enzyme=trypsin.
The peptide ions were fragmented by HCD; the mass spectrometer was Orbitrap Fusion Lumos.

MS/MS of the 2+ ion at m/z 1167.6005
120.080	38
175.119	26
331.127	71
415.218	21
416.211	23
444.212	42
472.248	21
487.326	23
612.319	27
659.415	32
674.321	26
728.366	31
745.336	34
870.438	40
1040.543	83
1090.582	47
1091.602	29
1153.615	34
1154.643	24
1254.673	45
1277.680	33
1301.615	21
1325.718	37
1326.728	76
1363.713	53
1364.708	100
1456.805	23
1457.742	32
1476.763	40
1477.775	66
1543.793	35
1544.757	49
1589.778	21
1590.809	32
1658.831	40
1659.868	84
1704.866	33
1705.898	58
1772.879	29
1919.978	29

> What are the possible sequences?
SDQLSVDIISWGC[Carbamidomethyl]TITALQVK [very high, 99%]

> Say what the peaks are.
487.326 y4, 659.415 y6, 1090.582 y10, 1363.713 y12, 1476.763 y13, 1704.866 y15, 331.127 b3, 444.212 b4, 745.336 b7, 1301.615 b12, 1040.543 b10-18, 415.218 int(LSVD), 1477.775 y13 13C

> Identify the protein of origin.
Galactose mutarotase (Galm, Q8K157), residues 26 to 46.

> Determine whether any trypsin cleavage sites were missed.
None were missed.